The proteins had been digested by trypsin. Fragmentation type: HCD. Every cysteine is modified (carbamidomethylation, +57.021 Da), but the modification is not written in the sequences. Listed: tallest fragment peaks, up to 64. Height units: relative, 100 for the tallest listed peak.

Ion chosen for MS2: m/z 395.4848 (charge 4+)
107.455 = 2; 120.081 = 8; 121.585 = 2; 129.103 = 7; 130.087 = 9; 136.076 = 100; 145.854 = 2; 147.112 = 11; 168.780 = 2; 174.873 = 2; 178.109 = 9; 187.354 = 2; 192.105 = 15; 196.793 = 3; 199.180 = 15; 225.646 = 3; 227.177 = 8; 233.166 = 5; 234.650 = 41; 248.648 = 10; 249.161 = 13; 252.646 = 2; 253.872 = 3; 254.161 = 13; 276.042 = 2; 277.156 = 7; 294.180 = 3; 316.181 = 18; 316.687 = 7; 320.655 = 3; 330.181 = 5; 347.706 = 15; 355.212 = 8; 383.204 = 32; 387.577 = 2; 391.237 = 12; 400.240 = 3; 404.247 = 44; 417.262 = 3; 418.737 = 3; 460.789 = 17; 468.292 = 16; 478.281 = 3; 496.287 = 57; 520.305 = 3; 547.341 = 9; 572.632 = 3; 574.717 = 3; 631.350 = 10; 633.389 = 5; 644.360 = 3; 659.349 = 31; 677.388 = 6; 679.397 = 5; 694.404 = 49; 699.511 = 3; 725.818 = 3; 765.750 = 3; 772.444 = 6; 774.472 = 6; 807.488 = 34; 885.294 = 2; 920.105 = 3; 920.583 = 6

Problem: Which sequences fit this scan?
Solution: PRELYLLFRPFK
Estimated confidence: 99%
Not ruled out: nothing close

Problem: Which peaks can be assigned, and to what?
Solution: {"y1+": 147.11, "y2+": 294.18, "y3+": 391.24, "y4+": 547.34, "y5+": 694.40, "y5++": 347.71, "y6+": 807.49, "y6++": 404.25, "y7+": 920.58, "y7++": 460.79, "b2+": 254.16, "b3+": 383.20, "b3++": 192.11, "b4+": 496.29, "b4++": 248.65, "b5+": 659.35, "b5++": 330.18, "b6+": 772.44, "b11+++": 478.28, "y1-H2O+": 129.10, "y1-NH3+": 130.09, "y2-NH3+": 277.16, "y5-NH3+": 677.39, "a3+": 355.21, "a4+": 468.29, "internal LL-CO": 199.18, "internal LL": 227.18, "internal LFR": 417.26, "imm F": 120.08, "imm Y": 136.08}